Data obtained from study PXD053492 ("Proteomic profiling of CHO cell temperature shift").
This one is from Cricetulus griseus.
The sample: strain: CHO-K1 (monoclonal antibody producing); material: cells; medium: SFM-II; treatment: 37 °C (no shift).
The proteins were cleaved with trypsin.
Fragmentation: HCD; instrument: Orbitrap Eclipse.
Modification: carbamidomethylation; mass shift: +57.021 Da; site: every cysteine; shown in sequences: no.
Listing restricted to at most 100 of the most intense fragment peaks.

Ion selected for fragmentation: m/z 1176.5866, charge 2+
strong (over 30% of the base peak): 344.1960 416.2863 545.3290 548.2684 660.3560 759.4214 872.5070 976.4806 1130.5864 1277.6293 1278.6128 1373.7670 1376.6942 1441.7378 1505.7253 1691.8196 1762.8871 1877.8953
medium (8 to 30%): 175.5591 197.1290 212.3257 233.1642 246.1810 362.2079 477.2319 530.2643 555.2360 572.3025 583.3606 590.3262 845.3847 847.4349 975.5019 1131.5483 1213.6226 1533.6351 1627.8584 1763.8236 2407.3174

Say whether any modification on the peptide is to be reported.
Yes: oxidation on M10.

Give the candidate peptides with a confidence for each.
ITFLDAWEVM[Oxidation]EELVDEGLVK
How sure: 0.99

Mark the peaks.
b2-H2O (197.1290); y2 (246.1810); b3-H2O (344.1960); b3 (362.2079); y4 (416.2863); TFLD internal (477.2319); y5 (545.3290); b5-H2O (572.3025); b5 (590.3262); y6 (660.3560); y7 (759.4214); b7 (847.4349); y8 (872.5070); b8 (976.4806); y10 (1130.5864); y11-CH4SO (1213.6226); y11 (1277.6293); y12 (1376.6942); y13-CH4SO (1441.7378); y13 (1505.7253); y14 (1691.8196); y16 (1877.8953)

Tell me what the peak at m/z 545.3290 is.
mz=545.3290; ion=y5; description=the last 5 residues (EGLVK), charge 1+